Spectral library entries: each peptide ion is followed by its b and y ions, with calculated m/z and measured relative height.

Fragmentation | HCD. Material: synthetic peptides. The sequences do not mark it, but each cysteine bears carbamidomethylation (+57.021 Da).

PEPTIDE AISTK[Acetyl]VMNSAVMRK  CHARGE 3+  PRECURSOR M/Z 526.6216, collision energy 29
697.368 (int. 1.000) y12 2+;
603.328 (int. 0.180) y10 2+;
936.475 (int. 0.160) y8;
185.128 (int. 0.130) b2;
653.852 (int. 0.120) y11 2+;
1035.544 (int. 0.110) y9;
805.435 (int. 0.090) y7;
518.276 (int. 0.060) y9 2+;
533.323 (int. 0.060) y4;
691.392 (int. 0.060) y6;
434.254 (int. 0.040) y3;
604.360 (int. 0.040) y5;
147.113 (int. 0.030) y1;
272.160 (int. 0.030) b3;
468.741 (int. 0.030) y8 2+;
753.910 (int. 0.030) y13 2+;
303.214 (int. 0.010) y2;
1205.649 (int. 0.010) y10

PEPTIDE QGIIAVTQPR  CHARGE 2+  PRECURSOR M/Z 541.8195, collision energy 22
671.383 (int. 1.000) y6;
784.468 (int. 0.890) y7;
299.171 (int. 0.760) b3;
600.346 (int. 0.680) y5;
501.278 (int. 0.640) y4;
272.172 (int. 0.280) y2;
412.255 (int. 0.220) b4;
400.230 (int. 0.150) y3;
186.087 (int. 0.130) b2;
392.737 (int. 0.110) y7 2+;
483.293 (int. 0.110) b5;
582.361 (int. 0.090) b6;
897.552 (int. 0.080) y8;
449.279 (int. 0.050) y8 2+;
954.573 (int. 0.050) y9;
811.467 (int. 0.040) b8;
175.119 (int. 0.020) y1

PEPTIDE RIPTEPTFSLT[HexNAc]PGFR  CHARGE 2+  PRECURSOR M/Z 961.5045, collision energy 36
1325.674 (int. 1.000) y10;
597.336 (int. 0.900) b5;
175.119 (int. 0.640) y1;
476.262 (int. 0.490) y4;
1652.817 (int. 0.460) y13;
270.192 (int. 0.450) b2;
942.504 (int. 0.070) b8;
980.505 (int. 0.070) y7;
1029.536 (int. 0.070) b9;
1142.620 (int. 0.070) b10;
1454.716 (int. 0.070) y11;
1765.901 (int. 0.070) y14;
780.389 (int. 0.060) y5;
1747.890 (int. 0.050) b14

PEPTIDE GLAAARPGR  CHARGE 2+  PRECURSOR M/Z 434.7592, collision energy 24
329.193 (int. 1.000) y3;
171.113 (int. 0.950) b2;
242.150 (int. 0.840) b3;
540.325 (int. 0.660) b6;
349.706 (int. 0.630) y7 2+;
175.119 (int. 0.410) y1;
698.406 (int. 0.330) y7;
694.399 (int. 0.310) b8;
314.188 (int. 0.280) y6 2+;
627.369 (int. 0.260) y6;
556.331 (int. 0.220) y5;
313.187 (int. 0.210) b4;
406.248 (int. 0.150) y8 2+;
243.151 (int. 0.110) y4 2+;
384.224 (int. 0.110) b5;
278.669 (int. 0.080) y5 2+;
485.294 (int. 0.060) y4

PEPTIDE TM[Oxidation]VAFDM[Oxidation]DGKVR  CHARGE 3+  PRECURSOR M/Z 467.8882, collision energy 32
527.753 (int. 1.000) y9 2+;
492.234 (int. 0.870) y8 2+;
249.090 (int. 0.700) b2;
459.304 (int. 0.530) y4;
577.287 (int. 0.480) y10 2+;
836.393 (int. 0.450) y7;
574.331 (int. 0.410) y5;
418.700 (int. 0.360) y7 2+;
361.187 (int. 0.260) y6 2+;
983.461 (int. 0.260) y8;
230.156 (int. 0.250) y4 2+;
721.366 (int. 0.250) y6;
175.119 (int. 0.220) y1;
274.187 (int. 0.200) y2;
348.159 (int. 0.190) b3;
419.196 (int. 0.180) b4;
1054.499 (int. 0.110) y9;
402.282 (int. 0.080) y3;
287.669 (int. 0.030) y5 2+;
650.805 (int. 0.020) y11 2+;
681.291 (int. 0.020) b6

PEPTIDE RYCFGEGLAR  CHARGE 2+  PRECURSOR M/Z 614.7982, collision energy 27
175.119 (int. 1.000) y1;
416.262 (int. 0.910) y4;
813.335 (int. 0.550) b6;
1054.477 (int. 0.550) b9;
1072.488 (int. 0.450) y9;
983.440 (int. 0.340) b8;
870.356 (int. 0.270) b7;
909.425 (int. 0.150) y8;
749.394 (int. 0.120) y7;
627.271 (int. 0.100) b4;
435.682 (int. 0.090) b7 2+;
480.202 (int. 0.080) b3;
492.224 (int. 0.080) b8 2+;
602.326 (int. 0.080) y6;
246.156 (int. 0.070) y2;
684.292 (int. 0.070) b5;
320.172 (int. 0.050) b2;
407.171 (int. 0.050) b6 2+;
527.742 (int. 0.030) b9 2+;
536.748 (int. 0.030) y9 2+

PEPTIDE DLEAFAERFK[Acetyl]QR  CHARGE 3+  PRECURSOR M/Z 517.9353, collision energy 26
662.344 (int. 1.000) y10 2+;
597.823 (int. 0.470) y9 2+;
562.304 (int. 0.220) y8 2+;
229.118 (int. 0.120) b2;
488.770 (int. 0.090) y7 2+;
358.161 (int. 0.040) b3;
453.251 (int. 0.030) y6 2+;
388.730 (int. 0.020) y5 2+;
429.198 (int. 0.010) b4

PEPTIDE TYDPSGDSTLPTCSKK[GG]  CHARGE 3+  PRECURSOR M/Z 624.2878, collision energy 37
834.414 (int. 1.000) y6;
737.361 (int. 0.290) y5;
636.313 (int. 0.260) y4;
417.711 (int. 0.210) y6 2+;
476.283 (int. 0.180) y3;
389.251 (int. 0.160) y2;
380.145 (int. 0.130) b3;
265.118 (int. 0.120) b2;
947.498 (int. 0.080) y7;
736.278 (int. 0.040) b7;
924.358 (int. 0.040) b9;
1048.546 (int. 0.040) y8;
1135.578 (int. 0.040) y9;
621.251 (int. 0.030) b6;
823.310 (int. 0.030) b8;
1394.658 (int. 0.030) y12;
261.156 (int. 0.020) y1;
564.230 (int. 0.020) b5;
746.359 (int. 0.020) y13 2+;
1307.626 (int. 0.020) y11;
1250.604 (int. 0.010) y10